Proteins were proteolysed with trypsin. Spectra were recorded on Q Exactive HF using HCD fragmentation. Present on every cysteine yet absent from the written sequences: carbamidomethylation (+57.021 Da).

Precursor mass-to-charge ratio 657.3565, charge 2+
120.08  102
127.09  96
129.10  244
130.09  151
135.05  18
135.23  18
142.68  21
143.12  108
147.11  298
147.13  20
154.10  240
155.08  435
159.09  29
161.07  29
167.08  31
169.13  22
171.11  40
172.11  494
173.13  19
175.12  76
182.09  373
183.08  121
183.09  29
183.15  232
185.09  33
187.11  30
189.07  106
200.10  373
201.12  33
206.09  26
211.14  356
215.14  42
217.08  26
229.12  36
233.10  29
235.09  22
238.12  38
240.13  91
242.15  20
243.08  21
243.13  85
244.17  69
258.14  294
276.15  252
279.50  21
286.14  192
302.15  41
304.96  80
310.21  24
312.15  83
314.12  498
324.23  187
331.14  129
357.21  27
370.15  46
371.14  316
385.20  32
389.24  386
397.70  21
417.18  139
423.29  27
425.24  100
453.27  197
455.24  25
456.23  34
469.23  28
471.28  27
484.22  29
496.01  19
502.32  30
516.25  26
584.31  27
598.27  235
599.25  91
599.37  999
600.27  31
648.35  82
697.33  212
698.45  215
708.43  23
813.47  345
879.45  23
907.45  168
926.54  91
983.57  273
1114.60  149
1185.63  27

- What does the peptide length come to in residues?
  A total of 12 residues.

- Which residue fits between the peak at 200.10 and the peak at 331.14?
  Spacing 131.04 -> methionine (M), residue mass 131.04.

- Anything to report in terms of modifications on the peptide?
  Modifications to report: none.

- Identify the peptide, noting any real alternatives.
  1) QAMGLDVPIIEK (confidence 0.99)

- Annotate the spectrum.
  y1-H2O	129.10
y1-NH3	130.09
internal GL-CO	143.12
y1	147.11
internal MG-CO	161.07
internal GL	171.11
a2	172.11
b2-H2O	182.09
b2-NH3	183.08
b2-H2O isotope	183.09
internal PI-CO	183.15
internal MG	189.07
b2	200.10
internal LD-CO	201.12
internal PI	211.14
internal IE-CO	215.14
internal LD	229.12
internal IE	243.13
y2-H2O	258.14
y2	276.15
internal GLD	286.14
internal MGL	302.15
internal VPI	310.21
internal DVP	312.15
b3-NH3	314.12
internal PII	324.23
b3	331.14
b4-H2O	370.15
b4-NH3	371.14
y3	389.24
internal MGLD	417.18
internal VPII	423.29
internal LDVP	425.24
internal PIIE	453.27
b5-NH3	484.22
y4	502.32
b6-H2O	598.27
y5	599.37
prec-H2O^2+	648.35
b7-H2O	697.33
y6	698.45
y7	813.47
y8	926.54
y9	983.57

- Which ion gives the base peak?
  Ion: y5. m/z: 599.37. Corresponds to the last 5 residues (PIIEK), charge 1+.

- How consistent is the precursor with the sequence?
  We calculate m/z 657.3603, so the error is -5.8 ppm.